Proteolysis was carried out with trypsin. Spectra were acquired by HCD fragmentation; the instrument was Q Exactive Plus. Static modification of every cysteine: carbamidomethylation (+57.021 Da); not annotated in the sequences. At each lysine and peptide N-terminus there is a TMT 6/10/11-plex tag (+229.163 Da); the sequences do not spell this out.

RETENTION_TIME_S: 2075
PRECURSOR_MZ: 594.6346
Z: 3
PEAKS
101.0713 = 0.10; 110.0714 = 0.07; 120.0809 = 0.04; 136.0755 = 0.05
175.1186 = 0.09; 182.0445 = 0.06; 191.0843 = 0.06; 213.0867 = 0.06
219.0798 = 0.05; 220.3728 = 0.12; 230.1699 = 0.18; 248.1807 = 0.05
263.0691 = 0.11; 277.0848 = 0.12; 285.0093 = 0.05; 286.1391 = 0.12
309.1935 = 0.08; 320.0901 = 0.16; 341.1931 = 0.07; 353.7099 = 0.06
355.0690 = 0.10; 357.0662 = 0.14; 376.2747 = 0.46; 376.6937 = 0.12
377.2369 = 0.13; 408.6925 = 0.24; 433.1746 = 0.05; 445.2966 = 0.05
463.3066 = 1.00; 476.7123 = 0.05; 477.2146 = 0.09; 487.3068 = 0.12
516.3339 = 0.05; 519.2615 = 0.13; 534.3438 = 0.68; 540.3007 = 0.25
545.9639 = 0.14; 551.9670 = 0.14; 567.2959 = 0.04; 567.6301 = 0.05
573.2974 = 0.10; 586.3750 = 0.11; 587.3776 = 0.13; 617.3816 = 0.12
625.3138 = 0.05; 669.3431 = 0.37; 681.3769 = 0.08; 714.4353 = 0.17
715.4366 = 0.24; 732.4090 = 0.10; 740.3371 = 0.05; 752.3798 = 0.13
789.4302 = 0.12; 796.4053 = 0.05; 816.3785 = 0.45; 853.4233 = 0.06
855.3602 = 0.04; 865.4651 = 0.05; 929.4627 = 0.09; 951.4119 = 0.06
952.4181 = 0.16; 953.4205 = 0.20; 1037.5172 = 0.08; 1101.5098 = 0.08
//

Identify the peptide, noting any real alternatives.
FYEM(+15.99)LGDM(+15.99)ASK - very strong

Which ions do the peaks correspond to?
imm(F) (120.0809); imm(Y) (136.0755); int M(+15.99)A-CO (191.0843); int M(+15.99)A (219.0798); tag ion (230.1699); int DM(+15.99) (263.0691); int EM(+15.99) (277.0848); int LGD (286.1391); y_4-CH4SO²⁺ (309.1935); int GDM(+15.99) (320.0901); y_4²⁺ (341.1931); y_1 (376.2747); b_1 (377.2369); int M(+15.99)LGD (433.1746); y_2-H2O (445.2966); y_2 (463.3066); y_3-H2O (516.3339); y_3 (534.3438); b_2 (540.3007); precursor-CH4SO³⁺ (573.2974); y_4-CH4SO (617.3816); b_3 (669.3431); y_4 (681.3769); y_5-CH4SO (732.4090); b_4-CH4SO (752.3798); y_6-CH4SO (789.4302); y_5 (796.4053); b_4 (816.3785); y_6 (853.4233); b_5-CH4SO (865.4651); b_5 (929.4627); b_7-CH4SO (1037.5172); b_7 (1101.5098)

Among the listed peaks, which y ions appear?
y1, y2, y3, y4, y5 and y6.

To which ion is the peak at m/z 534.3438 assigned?
The ion observed at m/z 534.3438 is y_3. It represents the last 3 residues (ASK), charge 1+.

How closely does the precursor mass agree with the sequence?
+2.1 ppm, based on a calculated m/z of 594.6333.

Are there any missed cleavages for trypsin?
Missed sites: 0.